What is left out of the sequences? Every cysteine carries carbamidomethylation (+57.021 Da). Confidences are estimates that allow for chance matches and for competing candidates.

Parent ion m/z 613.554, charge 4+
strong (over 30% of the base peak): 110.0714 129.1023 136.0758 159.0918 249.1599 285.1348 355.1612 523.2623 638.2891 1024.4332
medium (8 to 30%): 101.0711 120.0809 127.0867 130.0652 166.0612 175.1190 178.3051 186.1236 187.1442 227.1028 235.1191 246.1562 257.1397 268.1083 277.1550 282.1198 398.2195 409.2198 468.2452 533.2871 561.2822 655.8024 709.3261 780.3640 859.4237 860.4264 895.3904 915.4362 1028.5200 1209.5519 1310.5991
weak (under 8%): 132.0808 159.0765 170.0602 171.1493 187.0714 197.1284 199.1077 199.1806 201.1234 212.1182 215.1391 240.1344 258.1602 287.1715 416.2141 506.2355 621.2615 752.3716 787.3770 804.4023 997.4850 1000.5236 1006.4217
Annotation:
136.0758 → imm. Y
110.0714 → imm. H
523.2623 → y4
638.2891 → y5
285.1348 → internal FH
249.1599 → a2
355.1612 → internal PEQ
1024.4332 → y9
895.3904 → y8
120.0809 → imm. F
780.3640 → y7
175.1190 → y1
915.4362 → b7
709.3261 → y6
561.2822 → b4
1310.5991 → y12
257.1397 → internal FH-28
186.1236 → internal GK
101.0711 → imm. Q
409.2198 → y3
1028.5200 → b8
468.2452 → internal PEQL
1209.5519 → y11
533.2871 → a4
227.1028 → internal PE
398.2195 → internal LFH
655.8024 → y12^2
277.1550 → b2
187.1442 → internal IT-28
235.1191 → internal HP
246.1562 → y2
197.1284 → internal IT-18
506.2355 → y4-17
1006.4217 → y9-18
416.2141 → internal TGKE
287.1715 → internal TGK
215.1391 → internal IT
159.0765 → internal TG
187.0714 → internal DA
787.3770 → b6
199.1077 → internal PE-28
621.2615 → y5-17
1000.5236 → a8
Best match: YLFHPEQLITGKEDAAN[+0.9840]NYAR (98%)
PTMs: deamidation on N17 | Chemical formula: C110H163N29O35 | Calculated monoisotopic mass: 2450.1866 Da | Share of listed intensity explained: 76% | Cleavages seen: 16 of 20 | Organism: Scylla paramamosain | Measured neutral mass: 2450.187 Da

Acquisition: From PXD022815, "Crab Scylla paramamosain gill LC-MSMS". This sample is of Scylla paramamosain origin. enzyme=trypsin. The peptide ions were fragmented by HCD; the mass spectrometer was Orbitrap Fusion Lumos.